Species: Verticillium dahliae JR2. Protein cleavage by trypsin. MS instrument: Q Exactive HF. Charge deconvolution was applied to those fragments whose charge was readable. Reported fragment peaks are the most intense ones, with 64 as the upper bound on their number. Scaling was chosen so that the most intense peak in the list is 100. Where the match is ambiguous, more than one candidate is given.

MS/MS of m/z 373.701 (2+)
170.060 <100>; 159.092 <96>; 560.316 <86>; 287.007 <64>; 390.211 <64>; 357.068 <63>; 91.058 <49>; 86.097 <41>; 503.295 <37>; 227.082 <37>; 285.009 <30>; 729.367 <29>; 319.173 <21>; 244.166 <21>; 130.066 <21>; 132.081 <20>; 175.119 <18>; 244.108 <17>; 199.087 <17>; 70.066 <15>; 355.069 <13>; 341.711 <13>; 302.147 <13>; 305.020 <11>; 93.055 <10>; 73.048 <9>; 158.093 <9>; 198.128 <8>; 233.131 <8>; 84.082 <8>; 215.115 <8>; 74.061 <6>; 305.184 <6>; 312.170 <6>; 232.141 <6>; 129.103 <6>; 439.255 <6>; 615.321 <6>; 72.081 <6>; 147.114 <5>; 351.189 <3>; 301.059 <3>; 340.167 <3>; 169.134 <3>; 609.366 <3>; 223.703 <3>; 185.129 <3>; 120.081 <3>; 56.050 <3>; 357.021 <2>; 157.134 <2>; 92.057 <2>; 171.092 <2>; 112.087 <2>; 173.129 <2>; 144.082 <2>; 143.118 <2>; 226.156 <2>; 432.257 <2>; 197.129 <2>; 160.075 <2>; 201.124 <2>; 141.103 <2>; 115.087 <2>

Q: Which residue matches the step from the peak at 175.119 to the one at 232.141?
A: The peaks are 57.022 apart, matching glycine (G) with residue mass 57.021.

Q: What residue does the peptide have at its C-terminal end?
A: R, that is, arginine.

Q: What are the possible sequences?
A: WGLASGR
Confidence: secure
Alternatives: none

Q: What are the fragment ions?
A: y1 = 175.119 | y2 = 232.141 | y3 = 319.173 | y4 = 390.211 | y5 = 503.295 | y6 = 560.316 | b2 = 244.108 | y1-NH3 = 158.093 | y2-NH3 = 215.115 | y3-NH3 = 302.147 | imm L/I = 86.097 | imm R-NH3 = 112.087 | imm W = 159.092

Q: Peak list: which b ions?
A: b2.

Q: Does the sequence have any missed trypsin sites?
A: No missed cleavages.